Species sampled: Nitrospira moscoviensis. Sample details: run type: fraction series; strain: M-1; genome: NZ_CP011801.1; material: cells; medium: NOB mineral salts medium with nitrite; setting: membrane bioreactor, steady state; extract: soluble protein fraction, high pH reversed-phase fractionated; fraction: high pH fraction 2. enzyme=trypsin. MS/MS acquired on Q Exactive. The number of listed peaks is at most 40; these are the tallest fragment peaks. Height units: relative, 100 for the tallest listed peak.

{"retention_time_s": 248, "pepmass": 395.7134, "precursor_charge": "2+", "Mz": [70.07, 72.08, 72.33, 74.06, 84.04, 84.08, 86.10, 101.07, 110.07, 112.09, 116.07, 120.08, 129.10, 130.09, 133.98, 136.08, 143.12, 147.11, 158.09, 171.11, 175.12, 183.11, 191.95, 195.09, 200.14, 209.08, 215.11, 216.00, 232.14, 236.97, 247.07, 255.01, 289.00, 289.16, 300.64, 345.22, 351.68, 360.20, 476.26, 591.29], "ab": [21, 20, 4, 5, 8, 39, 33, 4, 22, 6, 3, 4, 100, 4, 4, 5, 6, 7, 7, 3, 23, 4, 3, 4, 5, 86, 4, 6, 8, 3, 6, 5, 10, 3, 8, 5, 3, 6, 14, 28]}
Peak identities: 175.12 y1; 232.14 y2; 345.22 y3; 476.26 y4; 591.29 y5; 360.20 y6 2+; 200.14 b2; 158.09 y1-NH3; 215.11 y2-NH3; 351.68 y6-NH3 2+; 183.11 b2-NH3; 84.08 imm K-NH3; 86.10 imm L/I; 112.09 imm R-NH3
ID: AKDMIGR
Assignment confidence: 99%
Other candidates: none close
Modified residues: none; Formula: C32H59N11O10S; Calculated mass: 789.4167 Da; Precursor mass error: -5.6 ppm; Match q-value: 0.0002; Taxon: Nitrospira moscoviensis; Order not fixed by the main ion series: none